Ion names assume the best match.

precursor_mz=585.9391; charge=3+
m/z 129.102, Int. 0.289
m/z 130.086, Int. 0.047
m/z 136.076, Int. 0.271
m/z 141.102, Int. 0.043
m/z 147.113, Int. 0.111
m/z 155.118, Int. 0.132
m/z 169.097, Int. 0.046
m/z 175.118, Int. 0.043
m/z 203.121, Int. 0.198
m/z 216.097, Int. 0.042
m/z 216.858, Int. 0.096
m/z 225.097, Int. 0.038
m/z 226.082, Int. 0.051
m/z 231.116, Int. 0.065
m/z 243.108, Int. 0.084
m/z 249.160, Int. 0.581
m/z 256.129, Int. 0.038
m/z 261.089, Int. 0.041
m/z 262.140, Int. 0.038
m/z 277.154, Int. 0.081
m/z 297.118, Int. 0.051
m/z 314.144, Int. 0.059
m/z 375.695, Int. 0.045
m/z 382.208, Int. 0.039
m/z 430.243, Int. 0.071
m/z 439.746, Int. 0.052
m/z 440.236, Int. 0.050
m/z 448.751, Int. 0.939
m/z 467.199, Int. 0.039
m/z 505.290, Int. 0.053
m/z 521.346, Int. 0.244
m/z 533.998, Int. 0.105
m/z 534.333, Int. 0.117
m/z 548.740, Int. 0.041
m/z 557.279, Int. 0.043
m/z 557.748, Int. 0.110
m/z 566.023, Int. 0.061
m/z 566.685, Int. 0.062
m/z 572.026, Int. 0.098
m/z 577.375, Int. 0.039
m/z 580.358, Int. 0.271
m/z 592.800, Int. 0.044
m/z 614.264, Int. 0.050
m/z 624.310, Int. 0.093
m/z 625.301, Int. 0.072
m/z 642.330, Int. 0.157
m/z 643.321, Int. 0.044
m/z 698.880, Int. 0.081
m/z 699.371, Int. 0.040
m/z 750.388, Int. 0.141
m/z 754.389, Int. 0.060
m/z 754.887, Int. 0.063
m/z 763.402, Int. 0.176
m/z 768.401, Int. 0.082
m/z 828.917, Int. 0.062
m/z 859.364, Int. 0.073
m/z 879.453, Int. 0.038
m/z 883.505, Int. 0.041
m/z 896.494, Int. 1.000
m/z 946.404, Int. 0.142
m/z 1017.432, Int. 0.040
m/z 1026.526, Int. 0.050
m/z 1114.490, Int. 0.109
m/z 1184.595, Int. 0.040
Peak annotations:
467.199 → y4
614.264 → y5 +F
859.364 → y8 +GST
946.404 → y9 +S
1017.432 → y10 +A
1114.490 → y11 +P
557.748 → y11++
243.108 → b2 +QN
314.144 → b3 +A
642.330 → b6 +ISQ
548.740 → y11-H2O++
225.097 → b2-H2O
226.082 → b2-NH3
297.118 → b3-NH3
624.310 → b6-H2O
625.301 → b6-NH3
What it could be:
1. QNAISQPASGSTFSHHS | confident
Elemental formula: C73H110N24O27 | Theoretical neutral mass: 1754.7972 Da | Precursor error: -1.0 ppm | Share of listed intensity explained: 16% | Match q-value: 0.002 | Observed mass: 1754.795 Da

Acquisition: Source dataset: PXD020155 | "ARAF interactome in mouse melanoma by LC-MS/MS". The analysed material came from Mus musculus. Conditions of this sample: strain: NRAS-mutated mouse melanoma cells; material: cultured melanoma cells; medium: HAM F-12 with 10% fetal bovine serum; extract: anti-ARAF immunoprecipitation, on-bead tryptic digest. The digestion used trypsin. Acquisition: HCD on Q Exactive HF-X.